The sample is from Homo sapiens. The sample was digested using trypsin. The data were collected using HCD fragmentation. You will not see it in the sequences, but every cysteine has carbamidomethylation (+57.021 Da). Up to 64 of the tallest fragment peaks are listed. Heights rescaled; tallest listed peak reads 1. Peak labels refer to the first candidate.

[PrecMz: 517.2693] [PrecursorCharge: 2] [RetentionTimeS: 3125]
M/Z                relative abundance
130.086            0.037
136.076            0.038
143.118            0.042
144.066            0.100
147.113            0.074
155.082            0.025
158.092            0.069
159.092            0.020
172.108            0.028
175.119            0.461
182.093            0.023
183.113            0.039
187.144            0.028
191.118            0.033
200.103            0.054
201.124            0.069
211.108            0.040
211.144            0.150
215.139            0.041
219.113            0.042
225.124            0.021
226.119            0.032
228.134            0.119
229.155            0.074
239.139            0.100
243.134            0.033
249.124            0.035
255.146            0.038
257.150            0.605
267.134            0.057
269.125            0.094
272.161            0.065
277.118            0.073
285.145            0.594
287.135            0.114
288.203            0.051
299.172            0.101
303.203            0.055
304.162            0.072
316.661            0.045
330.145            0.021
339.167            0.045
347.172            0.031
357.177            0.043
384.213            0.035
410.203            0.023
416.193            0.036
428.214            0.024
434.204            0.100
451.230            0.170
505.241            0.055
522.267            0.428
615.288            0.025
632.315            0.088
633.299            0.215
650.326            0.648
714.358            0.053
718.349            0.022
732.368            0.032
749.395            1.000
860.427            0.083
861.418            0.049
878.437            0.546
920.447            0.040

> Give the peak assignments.
m/z 175.119: y(1) +R
m/z 304.162: y(2) +E
m/z 451.230: y(3) +F
m/z 522.267: y(4) +A
m/z 650.326: y(5) +Q
m/z 749.395: y(6) +V
m/z 878.437: y(7) +E
m/z 285.145: b(2) +[Acetyl]-LE
m/z 384.213: b(3) +V
m/z 158.092: y(1)-NH3
m/z 287.135: y(2)-NH3
m/z 434.204: y(3)-NH3
m/z 505.241: y(4)-NH3
m/z 632.315: y(5)-H2O
m/z 633.299: y(5)-NH3
m/z 316.661: y(5)-H2O++
m/z 732.368: y(6)-NH3
m/z 860.427: y(7)-H2O
m/z 861.418: y(7)-NH3
m/z 267.134: b(2)-H2O
m/z 257.150: a(2)
m/z 172.108: internal QA-CO
m/z 191.118: internal AF-CO
m/z 200.103: internal QA
m/z 219.113: internal AF
m/z 228.134: internal VQ
m/z 249.124: internal FE-CO
m/z 277.118: internal FE
m/z 299.172: internal VQA
m/z 339.167: internal EVQ-H2O
m/z 347.172: internal QAF
m/z 357.177: internal EVQ
m/z 428.214: internal EVQA

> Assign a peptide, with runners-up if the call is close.
1. [Acetyl]-LEVQAFER | 99%